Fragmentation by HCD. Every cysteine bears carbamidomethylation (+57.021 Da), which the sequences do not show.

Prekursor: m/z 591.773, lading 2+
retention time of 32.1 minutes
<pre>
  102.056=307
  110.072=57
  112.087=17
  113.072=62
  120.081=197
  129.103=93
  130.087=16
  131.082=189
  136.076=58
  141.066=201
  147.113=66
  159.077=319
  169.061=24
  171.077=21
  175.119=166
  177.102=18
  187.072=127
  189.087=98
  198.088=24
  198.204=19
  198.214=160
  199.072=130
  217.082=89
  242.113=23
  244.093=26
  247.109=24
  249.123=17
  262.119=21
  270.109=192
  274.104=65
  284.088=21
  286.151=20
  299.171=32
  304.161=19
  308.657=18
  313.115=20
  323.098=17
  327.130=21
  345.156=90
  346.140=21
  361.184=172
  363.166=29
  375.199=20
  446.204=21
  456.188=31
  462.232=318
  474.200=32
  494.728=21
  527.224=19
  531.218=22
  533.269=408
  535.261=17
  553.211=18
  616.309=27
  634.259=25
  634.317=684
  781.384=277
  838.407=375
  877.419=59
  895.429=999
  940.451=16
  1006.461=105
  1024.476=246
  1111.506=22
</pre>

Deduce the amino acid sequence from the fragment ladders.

The neutral mass is 1181.531 Da for the 2+ precursor at m/z 591.773.

y ions in order from the C-terminus, measured from water plus a proton (19.018):
y1 175.119: +156.101 = R
y2 304.161: +129.042 = tentatively E
y3 361.184: +57.023 = G
y4 462.232: +101.048 = T
y5 533.269: +71.037 = A
y6 634.317: +101.048 = T
y7 781.384: +147.067 = F
y8 838.407: +57.023 = G
y9 895.429: +57.022 = G
y10 1024.476: +129.047 = E
y11 1111.506: +87.030 = S
Final y -> MH+: 71.03 = A

The steps fix ASEGGFTATG{129.042}R, where a mass stands for residues that they leave open.

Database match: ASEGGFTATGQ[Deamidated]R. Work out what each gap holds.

129.042 Da is Q[Deamidated], whose residues add up to 129.043.
The whole peptide comes to 1181.531 Da, against 1181.531 measured.

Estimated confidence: very strong, 99%
Peak labels:
y1	175.119
y2	304.161
y3	361.184
y4	462.232
y5	533.269
y6	634.317
y7	781.384
y8	838.407
y9	895.429
y10	1024.476
y11	1111.506
b2	159.077
y2-H2O	286.151
y6-H2O	616.309
y6-H2O++	308.657
y9-H2O	877.419
y10-H2O	1006.461
b2-H2O	141.066
b3-H2O	270.109
b4-H2O	327.130
b6-H2O	531.218
a2	131.082
int(EG-H2O)	169.061
int(EG)	187.072
int(SE-CO)	189.087
int(SE-H2O)	199.072
int(SE)	217.082
int(EGG)	244.093
int(FT)	249.123
int(GGF)	262.119
int(SEG)	274.104
int(GGFT)	363.166
immonium E	102.056
immonium R-NH3	112.087
immonium F	120.081